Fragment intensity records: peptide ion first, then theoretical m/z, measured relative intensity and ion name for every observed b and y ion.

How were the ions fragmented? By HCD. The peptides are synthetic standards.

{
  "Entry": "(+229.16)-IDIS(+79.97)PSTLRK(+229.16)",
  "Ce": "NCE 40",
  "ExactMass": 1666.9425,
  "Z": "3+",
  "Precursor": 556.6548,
  "mass": [266.692, 323.234, 343.254, 373.758, 376.276, 417.274, 458.281, 465.800, 571.365],
  "int": [2, 7, 18, 6, 33, 2, 53, 100, 8],
  "ion": ["y2++", "y3++", "b1", "y4++", "y1", "y5++", "b2", "y6++", "b3"]
}

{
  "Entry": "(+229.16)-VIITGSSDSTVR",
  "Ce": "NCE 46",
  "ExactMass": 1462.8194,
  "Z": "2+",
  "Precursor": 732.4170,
  "mass": [175.119, 274.187, 329.239, 375.235, 442.323, 462.267, 555.407, 577.294, 656.454, 664.326, 713.476, 751.358, 800.508, 808.380, 909.427, 1002.567, 1022.511, 1135.595],
  "int": [76, 11, 100, 5, 56, 50, 21, 2, 7, 1, 7, 1, 3, 3, 3, 3, 2, 2],
  "ion": ["y1", "y2", "b1", "y3", "b2", "y4", "b3", "y5", "b4", "y6", "b5", "y7", "b6", "y8", "y9", "b8", "y10", "y11"]
}

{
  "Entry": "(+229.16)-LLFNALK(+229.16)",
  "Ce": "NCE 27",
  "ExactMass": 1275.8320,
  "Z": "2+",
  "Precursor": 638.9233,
  "mass": [343.254, 376.276, 456.338, 489.360, 560.397, 603.407, 674.440, 717.450, 788.487, 821.508, 901.571, 934.592],
  "int": [100, 54, 74, 25, 23, 41, 49, 22, 17, 48, 19, 45],
  "ion": ["b1", "y1", "b2", "y2", "y3", "b3", "y4", "b4", "b5", "y5", "b6", "y6"]
}

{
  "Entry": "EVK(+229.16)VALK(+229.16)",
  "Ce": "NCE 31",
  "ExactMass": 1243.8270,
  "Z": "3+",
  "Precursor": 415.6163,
  "mass": [229.118, 245.184, 343.226, 376.276, 489.360, 508.865, 558.399, 560.397, 586.376, 659.465, 685.445, 756.482],
  "int": [5, 3, 2, 96, 100, 42, 3, 64, 44, 10, 4, 3],
  "ion": ["b2", "y2++", "b4++", "y1", "y2", "y5++", "y6++", "y3", "b3", "y4", "b4", "b5"]
}

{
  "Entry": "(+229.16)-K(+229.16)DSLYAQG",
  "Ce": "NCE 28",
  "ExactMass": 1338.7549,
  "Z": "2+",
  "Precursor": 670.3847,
  "mass": [204.098, 275.135, 438.198, 451.789, 533.321, 568.839, 587.428, 632.869, 638.314, 702.455, 789.487, 902.571, 1065.635, 1136.672],
  "int": [13, 6, 3, 20, 62, 71, 2, 100, 2, 7, 2, 6, 8, 9],
  "ion": ["y2", "y3", "y4", "b4++", "b5++", "b6++", "b1", "b7++", "y6", "b2", "b3", "b4", "b5", "b6"]
}

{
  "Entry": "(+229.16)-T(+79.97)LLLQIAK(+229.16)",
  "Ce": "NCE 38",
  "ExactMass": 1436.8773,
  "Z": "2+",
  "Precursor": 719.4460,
  "mass": [376.276, 411.184, 447.313, 524.268, 560.397, 637.352, 688.456, 750.436, 801.540, 878.495, 914.624, 991.579, 1027.708],
  "int": [76, 50, 100, 11, 59, 23, 57, 11, 46, 7, 22, 3, 21],
  "ion": ["y1", "b1", "y2", "b2", "y3", "b3", "y4", "b4", "y5", "b5", "y6", "b6", "y7"]
}